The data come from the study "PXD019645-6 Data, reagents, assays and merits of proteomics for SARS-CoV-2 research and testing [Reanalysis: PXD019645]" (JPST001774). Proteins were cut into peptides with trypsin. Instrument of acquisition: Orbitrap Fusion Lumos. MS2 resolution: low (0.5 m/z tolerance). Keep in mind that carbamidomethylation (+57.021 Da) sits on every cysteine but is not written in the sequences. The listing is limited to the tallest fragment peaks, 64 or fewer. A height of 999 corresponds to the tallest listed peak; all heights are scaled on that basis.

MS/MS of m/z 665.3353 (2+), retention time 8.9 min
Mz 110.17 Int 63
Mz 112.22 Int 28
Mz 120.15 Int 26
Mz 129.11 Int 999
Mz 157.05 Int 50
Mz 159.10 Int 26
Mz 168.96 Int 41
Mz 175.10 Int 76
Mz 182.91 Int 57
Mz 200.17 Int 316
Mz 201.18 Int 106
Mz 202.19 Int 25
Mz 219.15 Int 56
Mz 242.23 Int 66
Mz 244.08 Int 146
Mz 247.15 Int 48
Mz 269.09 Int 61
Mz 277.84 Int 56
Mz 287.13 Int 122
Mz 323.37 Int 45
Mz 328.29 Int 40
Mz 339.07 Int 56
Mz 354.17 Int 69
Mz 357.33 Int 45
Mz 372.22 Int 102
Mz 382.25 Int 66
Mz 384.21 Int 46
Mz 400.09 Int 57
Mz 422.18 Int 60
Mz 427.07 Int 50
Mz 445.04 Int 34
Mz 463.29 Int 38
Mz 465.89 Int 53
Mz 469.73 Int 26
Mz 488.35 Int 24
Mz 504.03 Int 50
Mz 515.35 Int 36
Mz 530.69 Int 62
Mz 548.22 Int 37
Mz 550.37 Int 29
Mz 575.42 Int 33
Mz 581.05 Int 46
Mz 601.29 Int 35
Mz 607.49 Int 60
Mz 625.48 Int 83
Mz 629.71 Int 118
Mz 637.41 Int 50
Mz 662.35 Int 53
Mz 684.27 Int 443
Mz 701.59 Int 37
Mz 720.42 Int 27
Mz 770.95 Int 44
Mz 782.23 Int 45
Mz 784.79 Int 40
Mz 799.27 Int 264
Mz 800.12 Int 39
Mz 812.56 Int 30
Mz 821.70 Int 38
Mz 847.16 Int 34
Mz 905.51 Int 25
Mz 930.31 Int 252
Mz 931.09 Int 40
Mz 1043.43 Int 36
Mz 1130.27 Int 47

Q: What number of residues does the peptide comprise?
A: Peptide length = 11 residues.

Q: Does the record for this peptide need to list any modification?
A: No modifications to list.

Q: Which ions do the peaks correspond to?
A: {"120.15": "imm F", "157.05": "y1-H2O", "175.10": "y1", "200.17": "b2", "269.09": "b3-H2O", "287.13": "b3", "372.22": "a4", "382.25": "b4-H2O", "629.71": "y10 2+", "684.27": "y5", "782.23": "y6-NH3", "799.27": "y6", "800.12": "y6 13C", "930.31": "y7", "1043.43": "y8"}

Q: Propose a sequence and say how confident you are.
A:
#1 AKSLMDQYFAR - 99%

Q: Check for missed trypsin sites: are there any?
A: 1 skipped, after K2.